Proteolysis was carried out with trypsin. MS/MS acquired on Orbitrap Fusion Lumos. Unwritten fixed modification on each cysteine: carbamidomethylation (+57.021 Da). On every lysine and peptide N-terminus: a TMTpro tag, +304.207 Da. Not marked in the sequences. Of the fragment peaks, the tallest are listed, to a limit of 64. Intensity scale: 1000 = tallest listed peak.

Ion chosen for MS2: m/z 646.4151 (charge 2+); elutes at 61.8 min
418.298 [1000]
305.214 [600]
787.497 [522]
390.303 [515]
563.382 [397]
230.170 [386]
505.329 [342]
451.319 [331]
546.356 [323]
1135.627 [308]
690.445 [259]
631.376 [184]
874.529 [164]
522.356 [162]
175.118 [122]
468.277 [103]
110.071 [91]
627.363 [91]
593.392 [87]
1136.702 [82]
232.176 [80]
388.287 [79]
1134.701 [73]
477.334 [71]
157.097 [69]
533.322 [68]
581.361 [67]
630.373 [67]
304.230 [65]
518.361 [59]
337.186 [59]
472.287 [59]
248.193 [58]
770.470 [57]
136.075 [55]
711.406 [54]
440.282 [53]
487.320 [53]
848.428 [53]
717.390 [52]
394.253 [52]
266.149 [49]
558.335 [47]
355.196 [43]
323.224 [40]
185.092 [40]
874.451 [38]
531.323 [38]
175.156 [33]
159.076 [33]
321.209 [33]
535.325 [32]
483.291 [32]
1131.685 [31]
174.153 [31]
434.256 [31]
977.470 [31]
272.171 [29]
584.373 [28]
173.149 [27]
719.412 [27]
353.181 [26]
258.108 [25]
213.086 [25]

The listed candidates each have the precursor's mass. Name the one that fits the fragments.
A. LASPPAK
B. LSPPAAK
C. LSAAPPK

B (LSPPAAK). Tally of matched b and y ions: 5 for A, 10 for B and 6 for C.

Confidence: 99%
Peak annotations: 451.319 is y1, 522.356 is y2, 593.392 is y3, 690.445 is y4, 787.497 is y5, 394.253 is y5(2+), 874.529 is y6, 418.298 is b1, 505.329 is b2, 770.470 is b5, 487.320 is b2-H2O, 584.373 is b3-H2O, 390.303 is a1, 477.334 is a2, 157.097 is SP-CO internal, 185.092 is SP internal, 266.149 is PPA internal, 337.186 is PPAA internal, 353.181 is SPPA internal, 305.214 is intact tag